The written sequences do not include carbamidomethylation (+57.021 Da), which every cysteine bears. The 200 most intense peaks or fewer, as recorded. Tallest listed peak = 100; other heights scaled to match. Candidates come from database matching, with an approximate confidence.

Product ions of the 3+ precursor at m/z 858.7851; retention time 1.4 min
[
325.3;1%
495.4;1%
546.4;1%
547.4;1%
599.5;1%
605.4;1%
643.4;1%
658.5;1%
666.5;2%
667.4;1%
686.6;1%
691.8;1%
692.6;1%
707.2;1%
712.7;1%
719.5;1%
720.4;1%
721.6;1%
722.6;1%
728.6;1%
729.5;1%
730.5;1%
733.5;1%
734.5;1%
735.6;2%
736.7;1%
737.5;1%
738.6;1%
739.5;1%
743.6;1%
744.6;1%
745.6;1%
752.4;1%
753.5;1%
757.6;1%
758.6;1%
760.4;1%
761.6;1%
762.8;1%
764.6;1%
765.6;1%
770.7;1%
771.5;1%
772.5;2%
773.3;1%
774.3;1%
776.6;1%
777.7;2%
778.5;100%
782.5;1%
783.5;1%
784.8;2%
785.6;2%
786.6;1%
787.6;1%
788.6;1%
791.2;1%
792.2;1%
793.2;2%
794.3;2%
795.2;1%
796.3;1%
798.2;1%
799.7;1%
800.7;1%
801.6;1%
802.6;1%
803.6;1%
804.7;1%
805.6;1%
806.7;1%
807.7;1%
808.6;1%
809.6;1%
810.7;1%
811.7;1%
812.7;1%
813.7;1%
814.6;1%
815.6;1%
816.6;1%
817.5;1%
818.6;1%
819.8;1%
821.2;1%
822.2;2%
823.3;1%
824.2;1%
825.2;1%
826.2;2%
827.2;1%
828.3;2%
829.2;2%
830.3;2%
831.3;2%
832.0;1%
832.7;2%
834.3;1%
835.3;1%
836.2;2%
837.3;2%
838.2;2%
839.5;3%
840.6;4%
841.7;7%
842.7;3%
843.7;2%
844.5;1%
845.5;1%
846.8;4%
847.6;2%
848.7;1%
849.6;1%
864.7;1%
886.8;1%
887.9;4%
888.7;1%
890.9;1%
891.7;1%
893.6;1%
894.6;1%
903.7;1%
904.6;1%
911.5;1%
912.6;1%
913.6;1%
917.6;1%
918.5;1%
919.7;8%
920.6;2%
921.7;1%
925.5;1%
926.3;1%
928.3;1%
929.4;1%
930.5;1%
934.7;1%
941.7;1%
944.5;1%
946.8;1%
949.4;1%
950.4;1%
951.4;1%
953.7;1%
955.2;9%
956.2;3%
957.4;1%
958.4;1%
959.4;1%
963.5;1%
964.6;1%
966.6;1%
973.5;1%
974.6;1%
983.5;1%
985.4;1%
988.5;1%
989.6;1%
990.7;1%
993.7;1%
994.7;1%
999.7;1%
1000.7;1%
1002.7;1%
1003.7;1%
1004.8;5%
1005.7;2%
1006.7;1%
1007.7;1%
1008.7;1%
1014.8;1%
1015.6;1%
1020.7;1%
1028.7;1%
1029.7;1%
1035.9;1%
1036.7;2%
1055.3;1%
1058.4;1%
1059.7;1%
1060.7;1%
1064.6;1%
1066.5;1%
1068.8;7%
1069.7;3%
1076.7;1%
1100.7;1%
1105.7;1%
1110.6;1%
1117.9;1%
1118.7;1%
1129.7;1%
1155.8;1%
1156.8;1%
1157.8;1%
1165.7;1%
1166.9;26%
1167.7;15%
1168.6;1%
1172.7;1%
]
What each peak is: y14^2 at 784.8; y15^2 at 841.7; y17^2 at 919.7; y18^2 at 955.2; y19^2 at 1004.8; y20^2 at 1068.8; y22^2 at 1166.9; y22^3 at 778.5
Peptide candidates:
1) LEPVQVAGVLVSNATLHNADEIER (confidence 0.90)
Mods: none | Formula: C111H184N32O38 | Error: -4.4 ppm | Backbone bonds with an ion: 7 of 23 | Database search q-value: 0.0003 | Measured neutral mass: 2573.333 Da | Order taken from the database: L1-E2, P3-V4, G8-V9, V11-R24

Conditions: Enzyme used for proteolysis: trypsin. Mass spectrometer: LTQ Orbitrap Velos. Fragment tolerance: 0.5 m/z.